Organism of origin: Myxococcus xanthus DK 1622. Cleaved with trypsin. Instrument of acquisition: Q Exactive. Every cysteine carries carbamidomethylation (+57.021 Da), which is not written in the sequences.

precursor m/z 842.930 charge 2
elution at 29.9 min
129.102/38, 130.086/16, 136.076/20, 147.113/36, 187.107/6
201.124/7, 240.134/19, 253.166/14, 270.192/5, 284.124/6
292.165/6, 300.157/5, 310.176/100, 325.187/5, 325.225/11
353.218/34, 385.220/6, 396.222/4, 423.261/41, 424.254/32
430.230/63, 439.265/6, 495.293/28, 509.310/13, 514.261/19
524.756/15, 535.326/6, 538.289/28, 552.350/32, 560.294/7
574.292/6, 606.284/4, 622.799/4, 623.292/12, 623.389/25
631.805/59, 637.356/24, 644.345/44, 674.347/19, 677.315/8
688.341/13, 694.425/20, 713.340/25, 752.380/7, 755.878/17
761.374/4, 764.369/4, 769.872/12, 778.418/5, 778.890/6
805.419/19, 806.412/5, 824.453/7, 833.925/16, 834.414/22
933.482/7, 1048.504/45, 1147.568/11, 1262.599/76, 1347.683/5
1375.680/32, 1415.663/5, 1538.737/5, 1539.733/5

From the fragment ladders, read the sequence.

A neutral mass of 1683.845 Da follows from the precursor at m/z 842.930 with charge 2+.

y series read C-terminus first; origin at water plus a proton (19.018):
y1 147.113: +128.095 = K
y2 310.176: +163.063 = Y
y3 423.261: +113.085 = L/I
y4 538.289: +115.028 = D
y5 637.356: +99.067 = V
y6 752.380: +115.024 = D
y(n) 1415.663: +663.283 = a gap, not read here
MH+ - last y ion: 269.19 = tentatively L/I + R, order unknown

With a proton (1.007) as the starting point, the b ladder from the N-terminus reads:
b2 270.192: +269.185 = tentatively L/I + R, order unknown
b3 385.220: +115.028 = D
b4 514.261: +129.041 = E
b5 677.315: +163.054 = Y
b6 805.419: +128.104 = K
b7 933.482: +128.063 = Q
b8 1048.504: +115.022 = D
b9 1147.568: +99.064 = V
b10 1262.599: +115.031 = D
b11 1375.680: +113.081 = L/I
b12 1538.737: +163.057 = Y
Delta (MH+ - H2O - last b): 128.11 = K

Partial sequence: {269.185}DEYKQDVDLYK. L = Leu or Ile.

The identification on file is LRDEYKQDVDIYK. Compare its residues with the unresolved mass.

269.185 = LR (calculated 269.185)
Total: 1683.847 Da calculated, 1683.845 Da from the precursor.

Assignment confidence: 0.99
Labelled peaks: 310.176 = y2 | 1262.599 = b10 | 631.805 = b10++ | 1048.504 = b8 | 423.261 = y3 | 129.102 = y1-H2O | 147.113 = y1 | 1375.680 = b11 | 538.289 = y4 | 637.356 = y5 | 834.414 = precursor-NH3++ | 136.076 = immonium Y | 514.261 = b4 | 805.419 = b6 | 130.086 = y1-NH3 | 833.925 = precursor-H2O++ | 524.756 = b8++ | 253.166 = b2-NH3 | 688.341 = b11++ | 623.292 = b10-NH3++ | 769.872 = b12++ | 1147.568 = b9 | 677.315 = b5 | 933.482 = b7 | 752.380 = y6 | 574.292 = b9++ | 385.220 = b3 | 292.165 = y2-H2O | 270.192 = b2 | 1539.733 = b12 isotope | 1347.683 = a11 | 1415.663 = y11 | 1538.737 = b12 | 622.799 = b10-H2O++ | 761.374 = b12-NH3++